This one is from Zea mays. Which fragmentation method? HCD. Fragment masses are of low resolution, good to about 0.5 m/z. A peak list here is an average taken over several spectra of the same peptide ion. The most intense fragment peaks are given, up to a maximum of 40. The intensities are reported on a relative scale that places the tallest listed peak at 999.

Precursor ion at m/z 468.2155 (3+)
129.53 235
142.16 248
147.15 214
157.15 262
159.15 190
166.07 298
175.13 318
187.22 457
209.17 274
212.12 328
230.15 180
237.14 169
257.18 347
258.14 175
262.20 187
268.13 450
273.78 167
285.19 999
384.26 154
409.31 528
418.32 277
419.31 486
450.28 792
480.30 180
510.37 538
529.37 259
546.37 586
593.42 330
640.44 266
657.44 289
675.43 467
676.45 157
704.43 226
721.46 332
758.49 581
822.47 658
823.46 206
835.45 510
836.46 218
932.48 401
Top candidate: FHVSPC(+57.02)EHFSR
How sure: secure
Other candidates: none
Mods: carbamidomethylation on C6
Calculated monoisotopic mass: 1401.6248 Da
Bond coverage: 10 of 10
Order not fixed by the main ion series: none
Fragment matches:
129.53 235 unknown
142.16 248 unknown
147.15 214 unknown
157.15 262 y1-H2O+
159.15 190 unknown
166.07 298 unknown
175.13 318 y1+
187.22 457 unknown
209.17 274 unknown
212.12 328 unknown
230.15 180 unknown
237.14 169 unknown
257.18 347 a2+
258.14 175 unknown
262.20 187 y2+
268.13 450 unknown
273.78 167 unknown
285.19 999 b2+
384.26 154 b3+
409.31 528 y3+
418.32 277 y6++
419.31 486 y10+++
450.28 792 unknown
480.30 180 unknown
510.37 538 y8++
529.37 259 y4-NH3+
546.37 586 y4+
593.42 330 unknown
640.44 266 unknown
657.44 289 unknown
675.43 467 y5+
676.45 157 y5+ iso1
704.43 226 unknown
721.46 332 unknown
758.49 581 unknown
822.47 658 unknown
823.46 206 unknown
835.45 510 y6+
836.46 218 y6+ iso1
932.48 401 y7+